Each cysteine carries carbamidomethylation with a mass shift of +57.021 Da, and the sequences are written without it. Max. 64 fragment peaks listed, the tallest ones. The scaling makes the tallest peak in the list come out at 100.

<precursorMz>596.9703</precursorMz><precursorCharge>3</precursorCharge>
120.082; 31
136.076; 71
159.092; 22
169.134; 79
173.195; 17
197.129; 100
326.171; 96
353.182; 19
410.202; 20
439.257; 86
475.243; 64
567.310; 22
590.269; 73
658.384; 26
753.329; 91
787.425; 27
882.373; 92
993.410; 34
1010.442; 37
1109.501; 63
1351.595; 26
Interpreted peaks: 136.076 [imm Y] | 159.092 [imm W] | 169.134 [internal PV-28] | 197.129 [internal PV] | 326.171 [internal PVE] | 439.257 [internal LPVE] | 475.243 [y3] | 567.310 [b6] | 590.269 [y4] | 753.329 [y5] | 882.373 [y6] | 993.410 [y7-17] | 1010.442 [y7] | 1109.501 [y8]
Best match: AGLPVEIVQEYDNWR
Assignment confidence: 99%
Formula: C81H121N21O25
Precursor mass error: +2.7 ppm
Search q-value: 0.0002
Organism: Brucella abortus

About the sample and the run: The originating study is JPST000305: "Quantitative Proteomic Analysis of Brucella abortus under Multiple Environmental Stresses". Biological source: Brucella abortus. Sample conditions: strain: 104-M; material: cells. Protein cleavage by trypsin. Tandem mass spectra were obtained on Q Exactive.